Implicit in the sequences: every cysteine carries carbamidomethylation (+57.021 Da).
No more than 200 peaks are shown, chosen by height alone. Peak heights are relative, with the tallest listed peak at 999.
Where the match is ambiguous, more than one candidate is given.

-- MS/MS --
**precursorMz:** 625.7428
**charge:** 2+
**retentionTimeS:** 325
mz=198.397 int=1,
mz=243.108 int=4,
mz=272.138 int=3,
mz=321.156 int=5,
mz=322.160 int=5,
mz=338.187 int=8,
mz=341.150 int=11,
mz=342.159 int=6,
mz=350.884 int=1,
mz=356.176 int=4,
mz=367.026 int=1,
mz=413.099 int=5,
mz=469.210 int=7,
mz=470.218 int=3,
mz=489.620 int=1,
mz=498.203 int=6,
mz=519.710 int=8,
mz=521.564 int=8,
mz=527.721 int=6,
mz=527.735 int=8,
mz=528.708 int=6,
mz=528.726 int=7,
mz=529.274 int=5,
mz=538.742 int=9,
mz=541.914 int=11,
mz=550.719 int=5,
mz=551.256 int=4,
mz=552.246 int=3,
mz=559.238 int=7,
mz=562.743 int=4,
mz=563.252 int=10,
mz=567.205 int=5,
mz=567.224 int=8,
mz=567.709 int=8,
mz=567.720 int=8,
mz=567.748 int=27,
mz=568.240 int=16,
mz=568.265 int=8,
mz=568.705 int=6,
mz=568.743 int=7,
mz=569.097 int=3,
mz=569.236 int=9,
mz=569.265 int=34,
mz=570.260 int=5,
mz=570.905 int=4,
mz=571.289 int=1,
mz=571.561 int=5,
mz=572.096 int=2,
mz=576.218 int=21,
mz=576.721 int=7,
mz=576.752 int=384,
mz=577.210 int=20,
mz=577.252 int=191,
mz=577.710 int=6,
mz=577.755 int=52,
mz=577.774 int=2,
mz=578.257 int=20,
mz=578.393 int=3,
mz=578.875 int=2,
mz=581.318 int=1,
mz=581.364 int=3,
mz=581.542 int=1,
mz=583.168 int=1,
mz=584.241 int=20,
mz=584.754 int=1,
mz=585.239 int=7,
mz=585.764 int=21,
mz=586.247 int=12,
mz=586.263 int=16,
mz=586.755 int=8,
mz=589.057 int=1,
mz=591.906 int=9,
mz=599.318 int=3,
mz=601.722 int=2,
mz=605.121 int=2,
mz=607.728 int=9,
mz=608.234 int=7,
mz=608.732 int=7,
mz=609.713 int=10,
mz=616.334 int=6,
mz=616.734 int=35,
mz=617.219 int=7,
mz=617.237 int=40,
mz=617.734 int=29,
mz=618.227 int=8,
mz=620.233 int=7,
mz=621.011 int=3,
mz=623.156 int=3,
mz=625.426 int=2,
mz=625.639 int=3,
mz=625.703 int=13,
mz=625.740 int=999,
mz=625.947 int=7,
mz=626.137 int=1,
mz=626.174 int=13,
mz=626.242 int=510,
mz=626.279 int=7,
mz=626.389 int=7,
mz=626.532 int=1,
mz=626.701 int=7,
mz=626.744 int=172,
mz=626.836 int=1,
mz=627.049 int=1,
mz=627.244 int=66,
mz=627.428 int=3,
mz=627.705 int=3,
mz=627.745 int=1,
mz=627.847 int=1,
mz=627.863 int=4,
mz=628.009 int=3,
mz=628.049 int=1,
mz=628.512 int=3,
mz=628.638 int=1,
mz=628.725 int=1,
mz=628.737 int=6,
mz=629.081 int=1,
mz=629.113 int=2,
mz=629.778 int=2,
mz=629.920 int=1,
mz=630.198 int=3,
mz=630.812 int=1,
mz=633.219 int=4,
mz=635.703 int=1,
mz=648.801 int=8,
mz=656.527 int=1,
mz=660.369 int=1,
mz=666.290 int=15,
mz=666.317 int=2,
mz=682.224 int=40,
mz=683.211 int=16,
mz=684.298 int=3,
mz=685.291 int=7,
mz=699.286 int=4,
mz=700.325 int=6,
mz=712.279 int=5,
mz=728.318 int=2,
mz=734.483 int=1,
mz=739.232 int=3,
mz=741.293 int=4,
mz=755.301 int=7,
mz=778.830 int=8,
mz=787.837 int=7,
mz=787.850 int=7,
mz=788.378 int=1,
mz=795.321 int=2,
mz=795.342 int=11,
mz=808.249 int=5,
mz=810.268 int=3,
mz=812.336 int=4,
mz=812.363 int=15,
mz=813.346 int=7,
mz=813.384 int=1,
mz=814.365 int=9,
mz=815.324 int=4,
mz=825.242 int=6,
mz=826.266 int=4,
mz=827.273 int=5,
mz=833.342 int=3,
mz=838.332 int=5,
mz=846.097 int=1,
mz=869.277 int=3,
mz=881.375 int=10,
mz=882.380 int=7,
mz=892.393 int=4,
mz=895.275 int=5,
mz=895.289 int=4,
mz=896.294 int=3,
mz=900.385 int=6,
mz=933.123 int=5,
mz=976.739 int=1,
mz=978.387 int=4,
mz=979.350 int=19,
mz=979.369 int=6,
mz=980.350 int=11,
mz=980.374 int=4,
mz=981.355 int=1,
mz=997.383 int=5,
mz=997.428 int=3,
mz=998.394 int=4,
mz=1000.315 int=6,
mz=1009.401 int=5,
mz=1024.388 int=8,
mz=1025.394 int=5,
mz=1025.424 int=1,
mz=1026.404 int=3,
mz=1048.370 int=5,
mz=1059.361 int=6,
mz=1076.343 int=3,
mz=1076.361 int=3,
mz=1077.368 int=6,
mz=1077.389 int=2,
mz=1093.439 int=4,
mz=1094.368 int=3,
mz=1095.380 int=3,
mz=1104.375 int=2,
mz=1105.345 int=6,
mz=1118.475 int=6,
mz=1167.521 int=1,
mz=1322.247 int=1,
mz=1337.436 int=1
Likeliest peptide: RDS(ph)QDGSSYR (firm, 99%)
Matched intensity: 29%
From protein: LIM and SH3 domain protein 1 (LASP1, Q14847)
Organism: Homo sapiens
Measured neutral mass: 1249.471 Da
Order taken from the database: none
Fragment ions:
* 576.752 = precursor-H3PO4^2+
* 577.252 = precursor-H3PO4^2+ 13C
* 577.755 = precursor-H3PO4^2+ 13C2
* 682.224 = b5
* 617.237 = precursor-NH3^2+
* 616.734 = precursor-H2O^2+
* 569.265 = y5
* 617.734 = precursor-NH3^2+ 13C
* 584.241 = b5-H3PO4
* 578.257 = precursor-H3PO4^2+ 13C3
* 979.350 = y8
* 812.363 = y7
* 666.290 = y6-H2O
* 795.342 = y7-NH3
* 980.350 = y8 13C
* 881.375 = y8-H3PO4
* 338.187 = y2
* 882.380 = y8-H3PO4 13C
* 469.210 = b4-H3PO4
* 585.239 = b5-H3PO4 13C
* 1059.361 = b9-NH3
* 1077.368 = y9-NH3
* 321.156 = y2-NH3
* 567.205 = b4
* 808.249 = b7-H2O
* 1048.370 = a9
* 978.387 = b9-H3PO4
* 551.256 = y5-H2O
* 826.266 = b7
* 895.289 = b8-H2O
* 815.324 = b8-H3PO4
* 272.138 = b2
* 1094.368 = y9
* 1076.361 = b9
* 684.298 = y6
* 896.294 = b8-H2O 13C
* 1095.380 = y9 13C
* 739.232 = b6
* 552.246 = y5-NH3
* 981.355 = y8 13C2

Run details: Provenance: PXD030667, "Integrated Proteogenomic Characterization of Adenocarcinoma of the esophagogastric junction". Taxon: Homo sapiens. Enzyme: trypsin. The mass spectrometer was autoflex.